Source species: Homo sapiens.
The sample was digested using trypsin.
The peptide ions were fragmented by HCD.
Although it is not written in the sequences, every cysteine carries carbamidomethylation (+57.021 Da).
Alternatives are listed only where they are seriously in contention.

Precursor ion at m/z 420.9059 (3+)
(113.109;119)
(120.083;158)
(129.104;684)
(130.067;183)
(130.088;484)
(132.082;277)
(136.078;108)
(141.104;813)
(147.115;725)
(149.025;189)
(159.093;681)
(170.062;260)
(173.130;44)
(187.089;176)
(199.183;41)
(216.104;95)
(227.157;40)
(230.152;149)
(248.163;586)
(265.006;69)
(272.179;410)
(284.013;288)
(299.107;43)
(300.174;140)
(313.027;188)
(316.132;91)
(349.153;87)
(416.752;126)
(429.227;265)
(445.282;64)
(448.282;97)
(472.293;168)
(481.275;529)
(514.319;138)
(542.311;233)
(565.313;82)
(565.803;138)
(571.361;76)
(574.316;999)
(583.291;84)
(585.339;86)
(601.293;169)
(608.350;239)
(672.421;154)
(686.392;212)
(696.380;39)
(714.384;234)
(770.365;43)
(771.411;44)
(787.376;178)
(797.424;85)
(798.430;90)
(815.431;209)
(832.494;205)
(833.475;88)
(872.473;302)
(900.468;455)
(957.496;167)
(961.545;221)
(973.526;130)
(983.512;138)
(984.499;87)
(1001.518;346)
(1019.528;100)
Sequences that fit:
1) IWEERVSLTK: 0.99
Formula: C57H93N15O17 | Calculated monoisotopic mass: 1259.6874 Da | Precursor mass error: +6.7 ppm | Explained intensity: 50% | Protein: Leucine-rich repeat-containing protein 39 (LRRC39, Q96DD0) | Protein positions: 42-51 | Residues whose order the peaks leave open: E4-V6
Ion assignments:
129.104 y1-18
130.088 y1-17
147.115 y1
159.093 W immonium
230.152 y2-18
248.163 y2
272.179 a2
300.174 b2
316.132 internal-WE
416.752 y7(2+)
448.282 y4
481.275 y8(2+)
565.313 y9-18(2+)
565.803 y9-17(2+)
574.316 y9(2+)
832.494 y7
872.473 a7
900.468 b7
961.545 y8